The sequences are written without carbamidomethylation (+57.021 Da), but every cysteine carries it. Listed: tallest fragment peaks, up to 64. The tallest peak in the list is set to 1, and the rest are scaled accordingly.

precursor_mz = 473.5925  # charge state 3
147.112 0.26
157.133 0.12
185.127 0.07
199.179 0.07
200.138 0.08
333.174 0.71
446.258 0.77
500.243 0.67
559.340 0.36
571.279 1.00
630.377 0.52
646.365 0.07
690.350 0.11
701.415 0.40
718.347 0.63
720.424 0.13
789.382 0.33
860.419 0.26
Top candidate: DRLDAFAAIIGEK
Est. probability: 0.99
Mods: none
Chemical formula: C63H103N17O20
Monoisotopic mass: 1417.7565 Da
Share of listed intensity explained: 95%
Cleavages seen: 8 of 12
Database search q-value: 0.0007
Neutral mass: 1417.756 Da
Stretches of unproven order: D1-D4, G11-E12
Ions assigned:
147.112 0.26 y1
157.133 0.12 AI-CO internal
185.127 0.07 AI internal
199.179 0.07 ?
200.138 0.08 ?
333.174 0.71 y3
446.258 0.77 y4
500.243 0.67 b4
559.340 0.36 y5
571.279 1.00 b5
630.377 0.52 y6
646.365 0.07 ?
690.350 0.11 a6
701.415 0.40 y7
718.347 0.63 b6
720.424 0.13 ?
789.382 0.33 b7
860.419 0.26 b8

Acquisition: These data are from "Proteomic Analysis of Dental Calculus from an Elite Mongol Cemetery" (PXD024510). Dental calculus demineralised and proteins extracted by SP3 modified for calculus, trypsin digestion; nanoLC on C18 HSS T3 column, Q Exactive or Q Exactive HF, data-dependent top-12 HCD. Experimental condition: organism: Homo sapiens; material: dental calculus (archaeological); extract: SP3 protein extraction, trypsin digest. The protein sample was treated with trypsin for digestion.